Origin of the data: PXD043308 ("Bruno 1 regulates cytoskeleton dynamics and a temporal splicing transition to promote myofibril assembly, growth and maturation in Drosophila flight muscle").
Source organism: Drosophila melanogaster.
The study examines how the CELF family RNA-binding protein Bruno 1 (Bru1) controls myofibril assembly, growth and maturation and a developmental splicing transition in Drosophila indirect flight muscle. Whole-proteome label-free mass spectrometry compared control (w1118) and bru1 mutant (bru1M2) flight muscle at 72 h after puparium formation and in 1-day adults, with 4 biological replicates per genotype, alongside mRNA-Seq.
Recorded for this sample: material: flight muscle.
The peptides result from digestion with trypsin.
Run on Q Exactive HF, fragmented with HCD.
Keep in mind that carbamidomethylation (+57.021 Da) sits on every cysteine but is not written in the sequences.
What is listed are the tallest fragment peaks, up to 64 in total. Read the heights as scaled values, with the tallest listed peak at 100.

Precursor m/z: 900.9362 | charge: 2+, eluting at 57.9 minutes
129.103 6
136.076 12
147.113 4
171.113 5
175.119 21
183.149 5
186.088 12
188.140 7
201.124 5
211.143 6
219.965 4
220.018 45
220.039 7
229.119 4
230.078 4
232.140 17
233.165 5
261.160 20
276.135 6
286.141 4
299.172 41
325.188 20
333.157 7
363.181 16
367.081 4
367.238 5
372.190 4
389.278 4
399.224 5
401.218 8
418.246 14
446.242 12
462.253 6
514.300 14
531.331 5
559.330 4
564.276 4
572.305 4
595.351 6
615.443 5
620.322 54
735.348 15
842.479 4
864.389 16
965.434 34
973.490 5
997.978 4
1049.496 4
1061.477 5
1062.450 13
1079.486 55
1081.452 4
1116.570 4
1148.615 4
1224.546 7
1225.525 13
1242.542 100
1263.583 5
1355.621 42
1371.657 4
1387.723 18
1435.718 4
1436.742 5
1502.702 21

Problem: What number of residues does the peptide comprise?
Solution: Peptide length = 16 residues.

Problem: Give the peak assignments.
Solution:
imm Y 136.076
b2 171.113
y1 175.119
internal GQ 186.088
internal TV 201.124
y2 232.140
internal FL-CO 233.165
internal FL 261.160
internal QF 276.135
b3 299.172
internal GQF 333.157
y3 363.181
a4 418.246
b4 446.242
y4 462.253
a5 531.331
b5 559.330
y6 620.322
y7 735.348
y8 864.389
y9 965.434
b9-NH3 1049.496
y10-H2O 1061.477
y10-NH3 1062.450
y10 1079.486
y11-H2O 1224.546
y11-NH3 1225.525
y11 1242.542
y12 1355.621
y13 1502.702

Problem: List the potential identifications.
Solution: LGQFLYNTEDGTVMGR (very high)

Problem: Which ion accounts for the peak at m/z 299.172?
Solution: The signal at m/z 299.172 is annotated b3: the first 3 residues (LGQ), charge 1+.

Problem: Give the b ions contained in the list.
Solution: b2, b3, b4 and b5.

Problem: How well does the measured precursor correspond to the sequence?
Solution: Calculated m/z: 900.9329; error: +3.7 ppm.